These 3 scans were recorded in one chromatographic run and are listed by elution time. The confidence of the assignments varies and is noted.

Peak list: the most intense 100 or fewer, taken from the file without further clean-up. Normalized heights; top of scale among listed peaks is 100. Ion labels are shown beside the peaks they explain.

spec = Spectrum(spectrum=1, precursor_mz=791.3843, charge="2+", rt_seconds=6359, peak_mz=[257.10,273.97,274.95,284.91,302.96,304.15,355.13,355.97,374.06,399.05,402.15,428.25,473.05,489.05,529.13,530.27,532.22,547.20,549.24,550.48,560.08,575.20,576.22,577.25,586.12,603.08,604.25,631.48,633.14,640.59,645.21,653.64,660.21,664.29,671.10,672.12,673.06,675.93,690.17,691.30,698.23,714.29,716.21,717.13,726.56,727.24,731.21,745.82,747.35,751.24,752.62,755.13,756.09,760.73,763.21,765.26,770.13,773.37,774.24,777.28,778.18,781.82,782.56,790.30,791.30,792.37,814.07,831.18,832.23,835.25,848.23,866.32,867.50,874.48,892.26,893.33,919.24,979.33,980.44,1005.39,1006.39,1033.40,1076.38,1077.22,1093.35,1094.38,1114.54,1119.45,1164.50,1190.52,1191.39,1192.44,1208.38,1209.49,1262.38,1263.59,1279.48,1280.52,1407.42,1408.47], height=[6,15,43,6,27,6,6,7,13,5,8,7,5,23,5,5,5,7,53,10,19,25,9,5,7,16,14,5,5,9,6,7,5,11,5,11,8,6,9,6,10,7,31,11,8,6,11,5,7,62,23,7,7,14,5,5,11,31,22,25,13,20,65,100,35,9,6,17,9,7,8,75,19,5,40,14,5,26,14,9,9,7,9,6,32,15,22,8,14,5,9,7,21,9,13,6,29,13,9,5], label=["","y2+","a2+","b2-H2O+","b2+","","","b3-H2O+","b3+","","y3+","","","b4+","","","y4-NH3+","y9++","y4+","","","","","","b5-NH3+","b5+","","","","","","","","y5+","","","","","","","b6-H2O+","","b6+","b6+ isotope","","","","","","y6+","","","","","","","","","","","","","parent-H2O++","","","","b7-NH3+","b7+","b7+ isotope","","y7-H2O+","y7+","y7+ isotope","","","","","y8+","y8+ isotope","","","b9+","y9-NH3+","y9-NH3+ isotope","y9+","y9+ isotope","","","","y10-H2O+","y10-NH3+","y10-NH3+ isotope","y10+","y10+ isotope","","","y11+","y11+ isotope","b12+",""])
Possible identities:
#1 [+26.0157]-EFADNLDSDFKVR	0.85
Calculated monoisotopic mass: 1580.7471 Da; Bonds covered: 11 of 12

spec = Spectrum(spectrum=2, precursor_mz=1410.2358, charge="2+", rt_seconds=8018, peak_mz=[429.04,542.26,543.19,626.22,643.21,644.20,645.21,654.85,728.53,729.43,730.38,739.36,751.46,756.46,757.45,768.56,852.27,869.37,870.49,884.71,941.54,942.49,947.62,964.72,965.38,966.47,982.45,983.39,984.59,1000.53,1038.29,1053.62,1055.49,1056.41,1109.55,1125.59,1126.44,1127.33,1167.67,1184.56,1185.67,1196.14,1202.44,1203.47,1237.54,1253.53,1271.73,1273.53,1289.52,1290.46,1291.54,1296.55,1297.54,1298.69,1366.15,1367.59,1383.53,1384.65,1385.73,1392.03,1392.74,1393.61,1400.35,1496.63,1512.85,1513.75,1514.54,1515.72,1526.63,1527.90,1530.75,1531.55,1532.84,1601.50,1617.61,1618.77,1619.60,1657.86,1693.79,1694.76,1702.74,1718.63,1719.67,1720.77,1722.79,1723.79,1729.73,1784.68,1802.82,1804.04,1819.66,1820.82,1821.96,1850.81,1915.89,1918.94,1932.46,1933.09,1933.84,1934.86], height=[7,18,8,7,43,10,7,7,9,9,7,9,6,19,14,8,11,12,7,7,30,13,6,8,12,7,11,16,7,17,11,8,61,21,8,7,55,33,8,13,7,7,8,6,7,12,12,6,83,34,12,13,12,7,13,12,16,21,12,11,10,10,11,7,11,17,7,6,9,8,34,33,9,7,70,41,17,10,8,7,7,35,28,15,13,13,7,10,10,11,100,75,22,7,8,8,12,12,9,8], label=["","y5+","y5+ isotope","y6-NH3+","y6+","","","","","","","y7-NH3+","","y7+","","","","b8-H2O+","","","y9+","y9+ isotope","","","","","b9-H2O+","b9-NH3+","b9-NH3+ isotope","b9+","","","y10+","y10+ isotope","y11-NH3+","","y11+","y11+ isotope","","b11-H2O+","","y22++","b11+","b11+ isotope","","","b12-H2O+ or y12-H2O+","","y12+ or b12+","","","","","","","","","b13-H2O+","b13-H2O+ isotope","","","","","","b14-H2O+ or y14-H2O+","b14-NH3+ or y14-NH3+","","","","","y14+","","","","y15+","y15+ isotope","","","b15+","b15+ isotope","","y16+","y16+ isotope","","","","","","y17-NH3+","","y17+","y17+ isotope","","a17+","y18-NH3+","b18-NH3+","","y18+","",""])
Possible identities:
#1 LTTLQDNTITTSLQYANGQITLN[-17.0265]GQK	0.60
#2 LTTLQDNTITTSLQYANGQITLNGQ[-17.0265]K	0.15
Same sequence; the site is what is uncertain.

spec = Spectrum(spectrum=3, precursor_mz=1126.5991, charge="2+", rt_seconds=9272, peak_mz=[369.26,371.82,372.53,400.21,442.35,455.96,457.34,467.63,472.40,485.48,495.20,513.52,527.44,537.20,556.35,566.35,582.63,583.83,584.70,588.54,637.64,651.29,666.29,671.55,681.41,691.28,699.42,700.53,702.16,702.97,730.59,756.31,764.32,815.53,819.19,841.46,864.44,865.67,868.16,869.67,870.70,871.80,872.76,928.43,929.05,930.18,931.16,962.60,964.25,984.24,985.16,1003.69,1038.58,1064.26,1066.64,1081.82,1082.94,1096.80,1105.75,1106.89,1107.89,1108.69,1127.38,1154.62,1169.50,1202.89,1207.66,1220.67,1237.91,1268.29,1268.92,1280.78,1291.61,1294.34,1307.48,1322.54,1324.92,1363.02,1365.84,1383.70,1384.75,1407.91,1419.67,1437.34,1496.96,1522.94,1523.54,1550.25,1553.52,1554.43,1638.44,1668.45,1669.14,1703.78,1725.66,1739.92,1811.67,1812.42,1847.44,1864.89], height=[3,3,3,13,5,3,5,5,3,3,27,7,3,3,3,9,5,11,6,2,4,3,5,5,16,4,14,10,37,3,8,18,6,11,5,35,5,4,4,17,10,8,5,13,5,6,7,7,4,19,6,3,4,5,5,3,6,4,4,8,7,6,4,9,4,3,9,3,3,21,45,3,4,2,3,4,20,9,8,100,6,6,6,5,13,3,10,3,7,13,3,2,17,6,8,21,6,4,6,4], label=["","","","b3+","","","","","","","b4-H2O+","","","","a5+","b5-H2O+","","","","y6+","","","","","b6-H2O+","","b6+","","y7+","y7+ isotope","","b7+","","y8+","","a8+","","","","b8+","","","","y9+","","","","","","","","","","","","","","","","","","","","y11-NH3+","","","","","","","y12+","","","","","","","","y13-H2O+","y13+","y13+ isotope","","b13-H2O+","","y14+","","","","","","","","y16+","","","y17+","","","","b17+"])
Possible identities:
#1 [+26.0157]-EMLIADGIDPNELLNSLAAVK	0.85
Calculated monoisotopic mass: 2251.1770 Da; Bonds covered: 12 of 20

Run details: The sample derives from Escherichia coli. The study compares the proteome of Escherichia coli in exponential growth in LB with cells that were suddenly shifted to carbon-free M9 salts for 4 hours. Each condition has two biological replicates, analysed label-free. Sample details: material: cells. Proteins were digested with trypsin. Instrument and fragmentation method: LTQ Orbitrap Elite, CID. Fragment m/z values are accurate only to about 0.5.